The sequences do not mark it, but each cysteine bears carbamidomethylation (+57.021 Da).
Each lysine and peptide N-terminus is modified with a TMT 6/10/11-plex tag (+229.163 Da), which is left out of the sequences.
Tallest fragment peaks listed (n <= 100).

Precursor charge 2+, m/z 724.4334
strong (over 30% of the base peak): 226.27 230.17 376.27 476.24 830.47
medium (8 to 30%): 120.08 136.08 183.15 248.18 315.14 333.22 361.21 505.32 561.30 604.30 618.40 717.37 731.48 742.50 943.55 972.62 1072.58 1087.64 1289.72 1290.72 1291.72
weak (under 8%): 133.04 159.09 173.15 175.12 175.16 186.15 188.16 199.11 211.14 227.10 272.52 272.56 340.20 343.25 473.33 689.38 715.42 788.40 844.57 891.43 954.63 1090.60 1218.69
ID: MDQLLLEK (99%)
Modifications: only the fixed ones
Molecular formula: C59[13C]8H116N12[15N]2O18S
Calculated monoisotopic mass: 1446.8522 Da
Mass error: +0.0 ppm
Explained intensity: 61%
Backbone bonds with an ion: 7 of 7
Protein: Golgin subfamily B member 1 (GOLGB1, Q14789)
Neutral mass: 1446.852 Da
Order not fixed by the main ion series: none
Interpreted peaks:
- cleaved tag, 230.17
- a1, 333.22
- b1, 361.21
- y1, 376.27
- b2, 476.24
- y2, 505.32
- b3, 604.30
- y3, 618.40
- a4, 689.38
- precursor-H2O^2, 715.42
- b4, 717.37
- y4, 731.48
- b5, 830.47
- y5, 844.57
- b6, 943.55
- y6-H2O, 954.63
- y6, 972.62
- b7, 1072.58
- y7, 1087.64

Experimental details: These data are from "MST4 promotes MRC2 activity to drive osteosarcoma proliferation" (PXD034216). The material is from Homo sapiens. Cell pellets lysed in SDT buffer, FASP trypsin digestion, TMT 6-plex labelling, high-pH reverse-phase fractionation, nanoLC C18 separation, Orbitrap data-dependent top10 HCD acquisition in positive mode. The sample: strain: SaOS-2; material: osteosarcoma cells; tmt mix: MST4 overexpression and empty vector control, three replicates each. Protease: trypsin. MS2 spectra: HCD, acquired on Orbitrap Fusion.